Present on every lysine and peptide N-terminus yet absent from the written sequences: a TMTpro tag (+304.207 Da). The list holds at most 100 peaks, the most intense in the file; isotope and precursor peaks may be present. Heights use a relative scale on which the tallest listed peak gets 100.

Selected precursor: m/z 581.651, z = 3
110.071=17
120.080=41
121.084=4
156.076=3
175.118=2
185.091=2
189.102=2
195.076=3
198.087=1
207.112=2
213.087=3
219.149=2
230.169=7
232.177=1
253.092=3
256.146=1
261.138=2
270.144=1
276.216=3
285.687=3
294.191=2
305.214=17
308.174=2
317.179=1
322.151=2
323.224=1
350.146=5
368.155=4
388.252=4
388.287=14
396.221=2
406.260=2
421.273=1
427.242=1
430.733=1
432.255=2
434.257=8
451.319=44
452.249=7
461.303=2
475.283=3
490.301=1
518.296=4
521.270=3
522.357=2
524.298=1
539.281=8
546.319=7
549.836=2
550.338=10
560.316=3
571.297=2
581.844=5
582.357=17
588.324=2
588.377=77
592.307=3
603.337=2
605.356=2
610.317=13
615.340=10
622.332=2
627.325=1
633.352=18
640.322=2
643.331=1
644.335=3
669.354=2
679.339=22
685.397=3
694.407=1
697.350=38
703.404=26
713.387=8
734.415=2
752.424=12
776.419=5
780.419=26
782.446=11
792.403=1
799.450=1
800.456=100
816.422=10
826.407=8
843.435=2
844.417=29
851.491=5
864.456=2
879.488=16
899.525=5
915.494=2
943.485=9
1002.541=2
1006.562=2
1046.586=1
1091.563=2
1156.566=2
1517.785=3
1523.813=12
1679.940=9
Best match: M(+15.99)SASFVPDHK (0.99)
Molecular formula: C65[13C]14H125N15[15N]4O22S | Theoretical neutral mass: 1741.9318 Da | Bond coverage: 9 of 9 | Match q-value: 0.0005 | From protein: Ryanodine receptor 1 (Ryr1, E9PZQ0) | Location: 2491-2500 | Residues the ladder does not order: none
Ion assignments: 800.456 is y4, 588.377 is y2, 451.319 is y1, 120.080 is imm(F), 697.350 is b4, 844.417 is b5, 780.419 is b5-CH4SO, 703.404 is y3, 679.339 is b4-H2O, 633.352 is b4-CH4SO, 305.214 is intact tag, 110.071 is imm(H), 879.488 is b6-CH4SO, 610.317 is b3, 782.446 is y4-H2O, 816.422 is a5, 943.485 is b6, 539.281 is b2, 826.407 is b5-H2O, 546.319 is b3-CH4SO, 452.249 is b1, 350.146 is int. PDH, 899.525 is y5, 121.084 is imm(F) M+1, 592.307 is b3-H2O, 253.092 is int. DH, 475.283 is b2-CH4SO, 685.397 is y3-H2O, 521.270 is b2-H2O, 560.316 is precursor-CH4SO+++, 213.087 is int. PD, 185.091 is int. PD-CO, 1091.563 is b8-CH4SO, 915.494 is a6, 669.354 is a4, 1046.586 is y6

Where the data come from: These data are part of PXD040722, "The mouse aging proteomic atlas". The biological source of the sample is Mus musculus. Conditions of this sample: strain: C57BL/6J; genotype: wild type; mixed in run: ages 6, 15, 24 and 30 months. Cleaved with trypsin. Measured on Orbitrap Fusion Lumos.